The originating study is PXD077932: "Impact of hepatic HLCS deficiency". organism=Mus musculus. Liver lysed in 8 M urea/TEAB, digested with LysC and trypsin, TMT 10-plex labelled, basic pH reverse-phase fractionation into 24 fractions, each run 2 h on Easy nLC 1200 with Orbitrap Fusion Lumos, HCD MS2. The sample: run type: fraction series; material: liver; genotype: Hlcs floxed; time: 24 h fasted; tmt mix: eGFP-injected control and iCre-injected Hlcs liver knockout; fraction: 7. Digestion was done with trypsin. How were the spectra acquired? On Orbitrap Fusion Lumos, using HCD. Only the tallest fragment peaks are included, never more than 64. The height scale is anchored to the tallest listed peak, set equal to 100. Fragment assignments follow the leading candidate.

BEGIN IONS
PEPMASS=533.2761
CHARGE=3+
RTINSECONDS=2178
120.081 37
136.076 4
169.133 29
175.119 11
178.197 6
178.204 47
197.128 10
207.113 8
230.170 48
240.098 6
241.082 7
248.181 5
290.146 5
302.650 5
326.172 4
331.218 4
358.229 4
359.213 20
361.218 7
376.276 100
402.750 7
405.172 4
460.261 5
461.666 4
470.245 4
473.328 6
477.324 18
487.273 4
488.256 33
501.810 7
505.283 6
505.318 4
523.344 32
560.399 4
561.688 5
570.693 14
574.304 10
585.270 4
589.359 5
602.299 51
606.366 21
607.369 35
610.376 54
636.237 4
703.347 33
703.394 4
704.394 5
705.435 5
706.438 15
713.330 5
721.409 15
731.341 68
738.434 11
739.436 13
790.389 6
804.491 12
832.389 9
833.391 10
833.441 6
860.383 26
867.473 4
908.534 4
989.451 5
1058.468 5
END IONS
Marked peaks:
y1 +K[+229.1629]: 376.276
y2 +F: 523.344
y3 +S: 610.376
y4 +Q: 738.434
y5 +E: 867.473
b1 +[+229.1629]-E: 359.213
b2 +E: 488.256
b3 +N: 602.299
b4 +E: 731.341
b5 +E: 860.383
y4-NH3: 721.409
b2-H2O: 470.245
b3-NH3: 585.270
b4-H2O: 713.330
a1: 331.218
a2: 460.261
a3: 574.304
a4: 703.347
a5: 832.389
imm. F: 120.081
intact tag: 230.170
Peptide: [+229.1629]-EENEEQSFK[+229.1629]
Conf.: very strong
Elemental formula: C63[13C]8H110N14[15N]2O25; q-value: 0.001; Protein: Kinesin family member 13B (Kif13b, A0A286YCV9); Taxon: Mus musculus; Observed mass: 1596.806 Da; Residues the ladder does not order: none